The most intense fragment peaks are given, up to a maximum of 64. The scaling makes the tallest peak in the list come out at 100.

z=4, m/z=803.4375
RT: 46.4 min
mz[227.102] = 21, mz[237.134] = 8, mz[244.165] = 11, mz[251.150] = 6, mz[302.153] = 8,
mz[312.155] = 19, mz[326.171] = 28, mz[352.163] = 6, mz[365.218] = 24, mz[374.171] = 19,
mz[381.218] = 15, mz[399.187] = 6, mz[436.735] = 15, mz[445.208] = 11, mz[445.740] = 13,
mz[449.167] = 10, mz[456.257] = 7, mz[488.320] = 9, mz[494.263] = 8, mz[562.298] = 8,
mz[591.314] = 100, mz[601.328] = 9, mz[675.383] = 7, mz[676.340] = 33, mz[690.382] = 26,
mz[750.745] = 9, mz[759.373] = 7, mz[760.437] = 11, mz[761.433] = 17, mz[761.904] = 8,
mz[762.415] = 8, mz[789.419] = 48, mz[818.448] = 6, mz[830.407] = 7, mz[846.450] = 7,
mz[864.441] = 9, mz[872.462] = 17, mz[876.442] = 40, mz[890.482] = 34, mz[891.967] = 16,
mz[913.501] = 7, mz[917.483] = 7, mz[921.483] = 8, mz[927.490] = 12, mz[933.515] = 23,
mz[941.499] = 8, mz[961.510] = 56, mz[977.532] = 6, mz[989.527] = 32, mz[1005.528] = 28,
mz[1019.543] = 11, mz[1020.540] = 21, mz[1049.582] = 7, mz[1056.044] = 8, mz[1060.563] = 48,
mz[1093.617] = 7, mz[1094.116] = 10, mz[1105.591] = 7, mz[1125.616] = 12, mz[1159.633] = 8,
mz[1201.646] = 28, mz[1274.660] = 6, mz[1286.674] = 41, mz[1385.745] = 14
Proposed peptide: ALRDYGITAPIDVHLM[+15.9949]VKPVDSIVPEFAK
Estimated confidence: 0.99
Alternative assignments: none
Modified residues: oxidation on M16; Monoisotopic mass: 3209.7159 Da; Explained intensity: 69%; Protein: Ribulose-phosphate 3-epimerase (rpe, B6EM47); Species: Aliivibrio salmonicida; Measured neutral mass: 3209.721 Da; Order not shown by the fragments: A1-D4, Y5-G6, P10-I11, P19-V20, D21-I23, F27-K29
Ion assignments:
mz[227.102] = 21 int. PE, mz[237.134] = 8 int. VH, mz[244.165] = 11 ?, mz[251.150] = 6 int. HL, mz[302.153] = 8 ?,
mz[312.155] = 19 int. PVD, mz[326.171] = 28 int. PID, mz[352.163] = 6 int. DVH, mz[365.218] = 24 y3, mz[374.171] = 19 int. PEF,
mz[381.218] = 15 ?, mz[399.187] = 6 int. PVDS, mz[436.735] = 15 b8-H2O^2+, mz[445.208] = 11 int. PEFA, mz[445.740] = 13 b8^2+,
mz[449.167] = 10 ?, mz[456.257] = 7 b4, mz[488.320] = 9 ?, mz[494.263] = 8 y4, mz[562.298] = 8 int. PIDVH,
mz[591.314] = 100 y5, mz[601.328] = 9 y11^2+, mz[675.383] = 7 int. PIDVHL, mz[676.340] = 33 b6, mz[690.382] = 26 y6,
mz[750.745] = 9 y20^3+, mz[759.373] = 7 ?, mz[760.437] = 11 ?, mz[761.433] = 17 a7, mz[761.904] = 8 b14^2+,
mz[762.415] = 8 ?, mz[789.419] = 48 b7, mz[818.448] = 6 b15^2+, mz[830.407] = 7 ?, mz[846.450] = 7 ?,
mz[864.441] = 9 ?, mz[872.462] = 17 b8-H2O, mz[876.442] = 40 ?, mz[890.482] = 34 ?, mz[891.967] = 16 b16^2+,
mz[913.501] = 7 y16^2+, mz[917.483] = 7 ?, mz[921.483] = 8 ?, mz[927.490] = 12 ?, mz[933.515] = 23 a9,
mz[941.499] = 8 b17^2+, mz[961.510] = 56 b9, mz[977.532] = 6 ?, mz[989.527] = 32 ?, mz[1005.528] = 28 y9,
mz[1019.543] = 11 ?, mz[1020.540] = 21 y18^2+, mz[1049.582] = 7 ?, mz[1056.044] = 8 ?, mz[1060.563] = 48 ?,
mz[1093.617] = 7 y20-CH4SO^2+, mz[1094.116] = 10 y20-CH4SO^2+ iso1, mz[1105.591] = 7 ?, mz[1125.616] = 12 y20^2+, mz[1159.633] = 8 ?,
mz[1201.646] = 28 y11, mz[1274.660] = 6 ?, mz[1286.674] = 41 b12, mz[1385.745] = 14 b13

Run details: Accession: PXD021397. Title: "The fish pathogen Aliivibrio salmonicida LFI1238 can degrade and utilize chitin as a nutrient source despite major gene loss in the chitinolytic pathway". Species: Aliivibrio salmonicida LFI1238. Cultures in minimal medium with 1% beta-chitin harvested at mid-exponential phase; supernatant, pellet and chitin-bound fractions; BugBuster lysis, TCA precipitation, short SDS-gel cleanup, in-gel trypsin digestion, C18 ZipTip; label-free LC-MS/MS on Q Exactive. Experimental condition: strain: LFI1238; medium: minimal medium with 1% beta-chitin as sole carbon source; time: mid-exponential phase. Proteolysis: trypsin. Recorded with HCD fragmentation (instrument: Q Exactive).